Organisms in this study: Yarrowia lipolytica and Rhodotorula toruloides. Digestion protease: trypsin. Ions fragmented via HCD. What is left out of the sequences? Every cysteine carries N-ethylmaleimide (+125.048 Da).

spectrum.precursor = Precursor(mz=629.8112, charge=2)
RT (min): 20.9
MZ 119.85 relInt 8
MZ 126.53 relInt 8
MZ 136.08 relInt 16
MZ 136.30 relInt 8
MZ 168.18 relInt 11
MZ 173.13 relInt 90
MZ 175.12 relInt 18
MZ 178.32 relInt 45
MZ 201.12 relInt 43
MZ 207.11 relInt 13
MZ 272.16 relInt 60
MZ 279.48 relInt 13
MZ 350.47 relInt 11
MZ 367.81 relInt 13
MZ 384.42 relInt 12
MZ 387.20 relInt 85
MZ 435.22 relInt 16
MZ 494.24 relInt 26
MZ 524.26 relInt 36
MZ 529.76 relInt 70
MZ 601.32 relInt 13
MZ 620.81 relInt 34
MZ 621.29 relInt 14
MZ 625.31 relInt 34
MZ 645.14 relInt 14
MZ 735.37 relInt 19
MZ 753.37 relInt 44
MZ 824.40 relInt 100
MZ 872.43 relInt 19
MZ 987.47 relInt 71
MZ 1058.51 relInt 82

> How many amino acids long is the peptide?
11 residues in total.

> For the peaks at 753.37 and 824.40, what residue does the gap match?
Gap of 71.03 observed, consistent with residue mass 71.04 for alanine (A).

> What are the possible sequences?
SLAYAQTHPDR
Reliability: almost certain, 99%
Runners-up: none in contention

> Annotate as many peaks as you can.
y7 = 824.40, a2 = 173.13, y3 = 387.20, y9 = 1058.51, y8 = 987.47, y9++ = 529.76, b3 = 272.16, y6 = 753.37, b2 = 201.12, y4 = 524.26, precursor-H2O++ = 620.81, y5 = 625.31, y8++ = 494.24, b8 = 872.43, b7 = 735.37, y1 = 175.12, b4 = 435.22, immonium Y = 136.08, precursor-NH3++ = 621.29

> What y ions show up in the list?
y1, y3, y4, y5, y6, y7, y8 and y9.

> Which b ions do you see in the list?
b2, b3, b4, b7 and b8.

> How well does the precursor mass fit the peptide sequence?
From the calculated m/z, 629.8124, an error of -1.9 ppm follows.

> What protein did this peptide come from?
Proline iminopeptidase (AAT19DRAFT_8952, A0A2T0AIR6, Rhodotorula toruloides), residues 145 to 155 (other genes whose proteins hold it: 2).